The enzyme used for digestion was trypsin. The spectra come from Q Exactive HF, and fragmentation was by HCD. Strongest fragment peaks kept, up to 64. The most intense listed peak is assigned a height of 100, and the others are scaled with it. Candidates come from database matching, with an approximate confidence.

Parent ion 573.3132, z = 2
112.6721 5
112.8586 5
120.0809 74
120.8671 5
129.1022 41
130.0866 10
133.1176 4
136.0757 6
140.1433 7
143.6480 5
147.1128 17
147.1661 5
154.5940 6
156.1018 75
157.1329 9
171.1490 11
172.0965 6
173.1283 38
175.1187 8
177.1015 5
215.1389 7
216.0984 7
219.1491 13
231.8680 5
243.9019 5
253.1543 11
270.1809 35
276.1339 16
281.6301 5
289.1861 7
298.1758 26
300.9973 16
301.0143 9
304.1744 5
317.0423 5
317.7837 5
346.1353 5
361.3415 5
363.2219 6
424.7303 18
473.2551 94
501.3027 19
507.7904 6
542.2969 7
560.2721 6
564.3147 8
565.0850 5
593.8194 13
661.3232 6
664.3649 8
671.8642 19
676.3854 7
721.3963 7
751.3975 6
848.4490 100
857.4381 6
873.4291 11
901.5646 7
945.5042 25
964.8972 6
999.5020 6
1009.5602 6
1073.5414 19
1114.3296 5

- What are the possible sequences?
  K[Lactyl]PPSFLDAAK
ID confidence: 90%
Other candidates: none

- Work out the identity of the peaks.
  120.0809 -> imm. F, 129.1022 -> y1-H2O+, 130.0866 -> y1-NH3+, 147.1128 -> y1+, 173.1283 -> a1+, 270.1809 -> a2+, 289.1861 -> y3+, 298.1758 -> b2+, 424.7303 -> y8++, 473.2551 -> y9++, 542.2969 -> int. PPSFL, 560.2721 -> int. PSFLD, 664.3649 -> y6+, 751.3975 -> y7+, 848.4490 -> y8+, 857.4381 -> b7+, 945.5042 -> y9+

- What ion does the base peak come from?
  m/z 848.4490 is assigned as y8+, that is, the last 8 residues (PSFLDAAK), charge 1+.

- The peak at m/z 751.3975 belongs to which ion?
  The signal at m/z 751.3975 corresponds to y7+, namely the last 7 residues (SFLDAAK), charge 1+.

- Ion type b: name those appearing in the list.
  b2 and b7.